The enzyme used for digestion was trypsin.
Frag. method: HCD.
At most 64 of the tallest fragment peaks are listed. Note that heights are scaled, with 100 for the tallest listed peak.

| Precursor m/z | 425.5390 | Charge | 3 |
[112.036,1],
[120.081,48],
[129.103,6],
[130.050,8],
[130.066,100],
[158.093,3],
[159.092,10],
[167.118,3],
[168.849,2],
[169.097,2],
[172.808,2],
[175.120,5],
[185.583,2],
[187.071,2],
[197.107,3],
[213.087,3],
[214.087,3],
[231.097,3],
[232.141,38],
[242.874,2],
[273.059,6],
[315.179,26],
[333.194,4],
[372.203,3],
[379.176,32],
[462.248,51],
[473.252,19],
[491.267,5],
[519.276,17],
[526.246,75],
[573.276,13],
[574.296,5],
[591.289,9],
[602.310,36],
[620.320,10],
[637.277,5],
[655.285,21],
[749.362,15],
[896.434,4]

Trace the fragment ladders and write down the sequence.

Taking the precursor at m/z 425.5390 with its charge of 3+, we get a neutral mass of 1273.595 Da.

y ions: C-terminus first, starting mass water plus a proton (19.018):
y1 175.120: +156.102 = R
y2 232.141: +57.021 = G
y3 379.176: +147.035 = M(+15.99)
y4 526.246: +147.070 = F
y5 655.285: +129.039 = E
Mass difference, last y ion to MH+: 619.32 = a gap, left open

We read the b series from the N-terminus, starting from a proton (1.007):
b? 333.194: +332.187 = a gap, left open
b? 519.276: +186.082 = W
b? 620.320: +101.044 = T
b? 749.362: +129.042 = E
b? 896.434: +147.072 = F
From the final b ion to the full peptide (MH+, water subtracted): 360.16 = a gap, left open

Partial sequence: <gap 332.187>WTEFM[+15.9949]GR.

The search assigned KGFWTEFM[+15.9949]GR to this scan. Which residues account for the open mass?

332.187 Da is KGF, whose residues add up to 332.185.
The whole peptide comes to 1273.591 Da, against 1273.595 measured.

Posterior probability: 99%
Matched peaks: 526.246 [y4]; 462.248 [y4-CH4SO]; 120.081 [imm F]; 232.141 [y2]; 602.310 [b5-H2O]; 379.176 [y3]; 315.179 [b3-H2O]; 655.285 [y5]; 519.276 [b4]; 749.362 [b6]; 159.092 [imm W]; 620.320 [b5]; 591.289 [y5-CH4SO]; 637.277 [y5-H2O]; 175.120 [y1]; 896.434 [b7]; 333.194 [b3]; 158.093 [y1-NH3]; 213.087 [int TE-H2O]; 231.097 [int TE]; 169.097 [b2-NH3]